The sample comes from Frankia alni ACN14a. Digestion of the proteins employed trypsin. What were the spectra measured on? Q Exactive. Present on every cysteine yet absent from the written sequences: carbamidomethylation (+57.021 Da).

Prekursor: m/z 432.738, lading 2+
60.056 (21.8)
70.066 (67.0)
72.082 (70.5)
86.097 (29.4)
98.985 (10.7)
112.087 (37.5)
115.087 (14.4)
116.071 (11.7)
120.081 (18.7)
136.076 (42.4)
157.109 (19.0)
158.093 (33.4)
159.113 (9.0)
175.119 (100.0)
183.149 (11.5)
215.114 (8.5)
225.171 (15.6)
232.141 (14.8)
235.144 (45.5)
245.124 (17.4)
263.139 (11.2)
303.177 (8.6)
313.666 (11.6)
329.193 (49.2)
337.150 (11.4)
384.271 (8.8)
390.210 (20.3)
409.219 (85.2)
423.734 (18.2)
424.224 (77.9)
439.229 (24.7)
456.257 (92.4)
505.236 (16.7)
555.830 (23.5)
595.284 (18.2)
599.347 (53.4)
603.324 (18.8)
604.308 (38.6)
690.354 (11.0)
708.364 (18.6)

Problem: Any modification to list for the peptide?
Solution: None to report.

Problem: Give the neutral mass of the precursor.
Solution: Take the m/z, subtract 1.00728, multiply what remains by 2, and you get 863.461 Da.

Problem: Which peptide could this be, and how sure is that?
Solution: RLADFSR
Confidence: 99%

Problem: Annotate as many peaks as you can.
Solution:
m/z 86.097: immonium L/I
m/z 112.087: immonium R-17
m/z 120.081: immonium F
m/z 157.109: y1-18
m/z 158.093: y1-17
m/z 175.119: y1
m/z 245.124: y2-17
m/z 409.219: y3
m/z 423.734: parent-18(2+)
m/z 424.224: parent-17(2+)
m/z 439.229: b4-17
m/z 456.257: b4
m/z 595.284: y5
m/z 603.324: b5
m/z 690.354: b6
m/z 708.364: y6

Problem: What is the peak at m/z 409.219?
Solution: The identity of the m/z 409.219 peak is y3: the last 3 residues (FSR), charge 1+.

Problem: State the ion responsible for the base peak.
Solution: m/z 175.119 is due to y1, that is, the last residue (R), charge 1+.